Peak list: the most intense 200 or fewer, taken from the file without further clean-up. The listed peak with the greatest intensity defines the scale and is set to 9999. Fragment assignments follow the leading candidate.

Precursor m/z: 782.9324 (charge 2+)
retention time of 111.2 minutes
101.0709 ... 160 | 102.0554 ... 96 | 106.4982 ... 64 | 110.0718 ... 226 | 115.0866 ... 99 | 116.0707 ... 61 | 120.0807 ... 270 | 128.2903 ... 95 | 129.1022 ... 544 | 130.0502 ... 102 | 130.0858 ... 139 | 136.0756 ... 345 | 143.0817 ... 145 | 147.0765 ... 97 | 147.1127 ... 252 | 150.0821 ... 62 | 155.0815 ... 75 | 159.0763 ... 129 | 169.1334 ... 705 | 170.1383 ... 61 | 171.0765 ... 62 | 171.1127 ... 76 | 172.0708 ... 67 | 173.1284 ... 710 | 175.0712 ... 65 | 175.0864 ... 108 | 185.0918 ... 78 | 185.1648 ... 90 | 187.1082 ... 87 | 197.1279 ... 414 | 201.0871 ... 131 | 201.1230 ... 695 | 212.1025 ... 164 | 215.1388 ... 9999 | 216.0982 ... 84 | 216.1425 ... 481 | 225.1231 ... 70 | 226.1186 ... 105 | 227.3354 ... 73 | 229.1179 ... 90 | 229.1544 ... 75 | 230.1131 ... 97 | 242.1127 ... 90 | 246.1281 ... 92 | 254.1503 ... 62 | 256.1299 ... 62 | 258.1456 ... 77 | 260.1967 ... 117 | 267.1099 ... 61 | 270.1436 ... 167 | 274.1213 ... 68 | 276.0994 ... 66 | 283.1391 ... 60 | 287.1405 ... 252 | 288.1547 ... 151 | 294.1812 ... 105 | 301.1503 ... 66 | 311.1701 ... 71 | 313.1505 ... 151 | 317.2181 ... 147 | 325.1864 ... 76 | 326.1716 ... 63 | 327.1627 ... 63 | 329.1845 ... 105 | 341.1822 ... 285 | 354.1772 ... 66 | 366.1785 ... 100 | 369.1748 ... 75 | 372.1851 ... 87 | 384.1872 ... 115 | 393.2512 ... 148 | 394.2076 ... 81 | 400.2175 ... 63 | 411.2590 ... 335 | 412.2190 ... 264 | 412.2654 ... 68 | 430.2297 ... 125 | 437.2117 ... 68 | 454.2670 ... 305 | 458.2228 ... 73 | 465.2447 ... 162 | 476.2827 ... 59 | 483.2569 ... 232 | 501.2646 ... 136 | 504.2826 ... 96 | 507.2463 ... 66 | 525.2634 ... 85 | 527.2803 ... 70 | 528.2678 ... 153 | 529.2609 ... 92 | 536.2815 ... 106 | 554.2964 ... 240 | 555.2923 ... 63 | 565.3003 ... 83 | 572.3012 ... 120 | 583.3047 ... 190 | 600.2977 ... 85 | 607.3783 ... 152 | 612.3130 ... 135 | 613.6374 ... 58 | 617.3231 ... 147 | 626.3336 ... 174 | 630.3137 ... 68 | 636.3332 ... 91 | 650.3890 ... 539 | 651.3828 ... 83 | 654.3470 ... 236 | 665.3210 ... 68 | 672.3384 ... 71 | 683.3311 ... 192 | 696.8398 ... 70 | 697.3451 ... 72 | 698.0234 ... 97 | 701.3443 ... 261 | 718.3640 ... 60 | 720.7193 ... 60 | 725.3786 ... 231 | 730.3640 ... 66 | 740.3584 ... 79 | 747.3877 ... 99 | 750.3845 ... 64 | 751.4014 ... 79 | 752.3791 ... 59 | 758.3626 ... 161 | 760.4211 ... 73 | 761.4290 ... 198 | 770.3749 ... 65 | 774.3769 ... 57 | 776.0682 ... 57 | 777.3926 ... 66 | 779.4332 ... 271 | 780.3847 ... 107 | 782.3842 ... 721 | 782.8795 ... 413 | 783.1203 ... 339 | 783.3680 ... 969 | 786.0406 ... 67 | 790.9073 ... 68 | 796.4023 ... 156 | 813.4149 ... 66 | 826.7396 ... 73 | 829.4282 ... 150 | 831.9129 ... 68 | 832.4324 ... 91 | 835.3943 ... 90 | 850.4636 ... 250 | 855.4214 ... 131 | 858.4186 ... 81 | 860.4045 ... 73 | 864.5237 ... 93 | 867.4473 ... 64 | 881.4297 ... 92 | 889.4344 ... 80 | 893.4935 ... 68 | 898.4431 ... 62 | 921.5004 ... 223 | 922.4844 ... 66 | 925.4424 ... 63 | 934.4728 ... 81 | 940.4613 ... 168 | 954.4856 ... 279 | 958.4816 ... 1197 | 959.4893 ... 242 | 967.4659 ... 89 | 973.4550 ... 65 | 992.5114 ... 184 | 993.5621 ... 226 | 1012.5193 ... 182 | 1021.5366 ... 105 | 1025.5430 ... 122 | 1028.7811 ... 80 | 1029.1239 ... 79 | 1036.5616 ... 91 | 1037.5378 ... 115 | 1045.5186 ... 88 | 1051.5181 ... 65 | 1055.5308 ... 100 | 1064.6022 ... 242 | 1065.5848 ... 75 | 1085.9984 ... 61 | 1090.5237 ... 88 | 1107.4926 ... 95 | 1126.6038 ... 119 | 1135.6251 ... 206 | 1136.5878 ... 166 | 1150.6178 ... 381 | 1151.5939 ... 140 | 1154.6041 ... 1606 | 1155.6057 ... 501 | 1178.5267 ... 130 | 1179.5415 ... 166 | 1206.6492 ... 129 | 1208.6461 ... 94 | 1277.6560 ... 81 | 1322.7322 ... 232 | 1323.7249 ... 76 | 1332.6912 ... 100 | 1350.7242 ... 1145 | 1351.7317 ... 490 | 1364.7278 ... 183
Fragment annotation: 215.14 y2 +PV; 411.26 y4 +PV; 607.38 y6 +PV; 864.52 y8 +KE; 993.56 y9 +E; 1064.60 y10 +A; 1135.63 y11 +A; 1364.73 y14 +SAA; 201.12 b2 +TV; 288.15 b3 +S; 430.23 b5 +AA; 501.26 b6 +A; 572.30 b7 +A; 701.34 b8 +E; 829.43 b9 +K; 958.48 b10 +E; 1055.53 b11 +P; 528.27 b11^2; 1154.60 b12 +V; 626.33 b13^2 +P; 1350.72 b14 +V; 197.13 y2-H2O; 393.25 y4-H2O; 270.14 b3-H2O; 341.18 b4-H2O; 412.22 b5-H2O; 483.26 b6-H2O; 554.30 b7-H2O; 683.33 b8-H2O; 940.46 b10-H2O; 1037.54 b11-H2O; 1136.59 b12-H2O; 617.32 b13-H2O^2; 173.13 a2; 1126.60 a12; 1322.73 a14; 115.09 internal-AA-CO; 143.08 internal-AA; 159.08 internal-SA; 187.11 internal-VS; 201.09 internal-AE; 212.10 internal-SAA-H2O; 230.11 internal-SAA; 258.15 internal-EK; 294.18 internal-PVP; 301.15 internal-SAAA; 326.17 internal-EPV; 400.22 internal-AAEK; 454.27 internal-KEPV; 458.22 internal-AEKE; 102.06 immonium E; 216.14 y2 isotope; 412.27 y4 isotope; 959.49 b10 isotope; 1155.61 b12 isotope; 1323.72 a14 isotope; 1351.73 b14 isotope
Matches:
  TVSAAAAEKEPVPVPV, probability 99%
PTMs: none
Molecular formula: C70H117N17O23
Monoisotopic mass: 1563.8508 Da
Precursor mass error: -0.4 ppm
Bond coverage: 12 of 15
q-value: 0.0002
Taxon: Homo sapiens
Peptide ends: one end was not made by the enzyme
Stretches of unproven order: T1-V2, P15-V16

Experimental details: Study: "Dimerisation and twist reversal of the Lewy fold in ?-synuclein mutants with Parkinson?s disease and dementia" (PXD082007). Organism of origin: Homo sapiens. Conditions of this sample: material: brain; extract: sarkosyl-insoluble fraction; method: label-free LC-MS/MS, Q Exactive Plus. The peptides come from proteins digested with trypsin. MS/MS fragmentation: HCD.